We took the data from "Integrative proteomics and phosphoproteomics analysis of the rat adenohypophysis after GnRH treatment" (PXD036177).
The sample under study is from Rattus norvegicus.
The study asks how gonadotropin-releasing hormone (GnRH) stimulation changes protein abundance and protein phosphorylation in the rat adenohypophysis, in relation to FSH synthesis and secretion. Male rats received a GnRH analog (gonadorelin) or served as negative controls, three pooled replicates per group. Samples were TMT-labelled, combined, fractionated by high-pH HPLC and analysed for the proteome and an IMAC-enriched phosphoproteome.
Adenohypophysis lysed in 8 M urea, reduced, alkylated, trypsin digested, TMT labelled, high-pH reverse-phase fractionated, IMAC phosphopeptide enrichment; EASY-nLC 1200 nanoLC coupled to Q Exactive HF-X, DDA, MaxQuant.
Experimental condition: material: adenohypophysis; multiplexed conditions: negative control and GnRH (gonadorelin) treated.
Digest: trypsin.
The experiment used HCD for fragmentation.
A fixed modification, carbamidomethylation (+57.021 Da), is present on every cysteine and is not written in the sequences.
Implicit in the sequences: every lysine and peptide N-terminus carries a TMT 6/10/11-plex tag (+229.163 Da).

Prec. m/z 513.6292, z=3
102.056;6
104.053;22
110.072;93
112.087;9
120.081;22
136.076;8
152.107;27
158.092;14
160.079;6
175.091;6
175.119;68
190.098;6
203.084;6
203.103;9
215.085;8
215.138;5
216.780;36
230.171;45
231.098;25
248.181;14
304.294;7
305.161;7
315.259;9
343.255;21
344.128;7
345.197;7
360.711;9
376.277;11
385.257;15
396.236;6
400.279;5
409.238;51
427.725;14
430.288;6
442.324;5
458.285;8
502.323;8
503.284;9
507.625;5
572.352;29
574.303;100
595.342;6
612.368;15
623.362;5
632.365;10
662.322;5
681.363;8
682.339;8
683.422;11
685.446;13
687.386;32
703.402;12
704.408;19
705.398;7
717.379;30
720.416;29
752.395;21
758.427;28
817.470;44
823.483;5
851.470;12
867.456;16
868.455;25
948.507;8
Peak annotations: 175.119 = y1 +R, 572.352 = y5, 685.446 = y6 +I, 503.284 = b3 +MAA, 717.379 = b5 +VD, 427.725 = b6 2+ +H, 158.092 = y1-NH3, 507.625 = precursor-H2O 3+, 104.053 = M immonium, 110.072 = H immonium, 112.087 = R-NH3 immonium, 230.171 = whole tag
Best hit: MAAVDHINAVLR
How sure: 0.90
Elemental formula: C64[13C]4H116N19[15N]O18S
Calculated mass: 1537.8602 Da
Error: +3.6 ppm
Explained intensity: 31%
Observed mass: 1537.866 Da
Probably co-isolated: AASDIAMTELPPTHPIR [z=4] - 385.257 = y3, 574.303 = b4, 623.362 = y5, 687.386 = b5, 720.416 = y6, 758.427 = b6, 817.470 = y7